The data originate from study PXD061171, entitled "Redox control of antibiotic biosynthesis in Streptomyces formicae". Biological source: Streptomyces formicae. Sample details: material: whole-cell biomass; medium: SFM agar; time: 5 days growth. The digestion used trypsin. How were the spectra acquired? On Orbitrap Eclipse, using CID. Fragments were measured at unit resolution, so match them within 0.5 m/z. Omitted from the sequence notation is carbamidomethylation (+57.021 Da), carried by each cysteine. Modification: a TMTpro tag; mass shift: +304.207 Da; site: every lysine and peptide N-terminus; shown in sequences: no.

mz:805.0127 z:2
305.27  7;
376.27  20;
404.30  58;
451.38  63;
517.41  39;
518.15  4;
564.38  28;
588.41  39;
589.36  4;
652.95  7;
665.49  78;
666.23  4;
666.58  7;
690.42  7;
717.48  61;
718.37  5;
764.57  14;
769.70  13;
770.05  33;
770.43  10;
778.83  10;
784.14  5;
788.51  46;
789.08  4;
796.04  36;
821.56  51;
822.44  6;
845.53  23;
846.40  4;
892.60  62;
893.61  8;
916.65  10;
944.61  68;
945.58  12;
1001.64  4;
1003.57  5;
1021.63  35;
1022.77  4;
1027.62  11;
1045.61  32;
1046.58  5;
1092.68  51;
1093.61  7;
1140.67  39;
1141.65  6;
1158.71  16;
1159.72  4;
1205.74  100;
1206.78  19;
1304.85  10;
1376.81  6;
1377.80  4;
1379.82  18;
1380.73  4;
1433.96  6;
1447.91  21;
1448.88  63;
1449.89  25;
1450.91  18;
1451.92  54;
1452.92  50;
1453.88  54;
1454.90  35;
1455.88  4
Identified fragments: 451.38 y1 +K | 564.38 y2 +L | 665.49 y3 +T | 764.57 y4 +V | 821.56 y5 +G | 892.60 y6 +A | 1021.63 y7 +E | 1092.68 y8 +A | 1205.74 y9 +L | 404.30 b1 +V | 517.41 b2 +L | 588.41 b3 +A | 717.48 b4 +E | 788.51 b5 +A | 845.53 b6 +G | 944.61 b7 +V | 1045.61 b8 +T | 1158.71 b9 +L | 1003.57 y7-H2O | 770.43 b5-H2O | 1027.62 b8-H2O | 1140.67 b9-H2O | 376.27 a1 | 916.65 a7 | 796.04 precursor-H2O 2+ | 589.36 b3 iso1 | 718.37 b4 iso1 | 822.44 y5 iso1 | 846.40 b6 iso1 | 893.61 y6 iso1 | 945.58 b7 iso1 | 1022.77 y7 iso1 | 1046.58 b8 iso1 | 1093.61 y8 iso1 | 1141.65 b9-H2O iso1 | 1159.72 b9 iso1 | 1206.78 y9 iso1
Sequences that fit:
#1 VLAEAGVTLK, probability 0.99
Modifications: only the fixed ones | Formula: C61[13C]14H131N13[15N]4O20 | Mass error: +0.1 ppm | Backbone bonds with an ion: 9 of 9 | From protein: Elongation factor Ts (tsf, A0A291QGI1) | Species: Streptomyces formicae | Neutral mass: 1608.011 Da | Order not shown by the fragments: none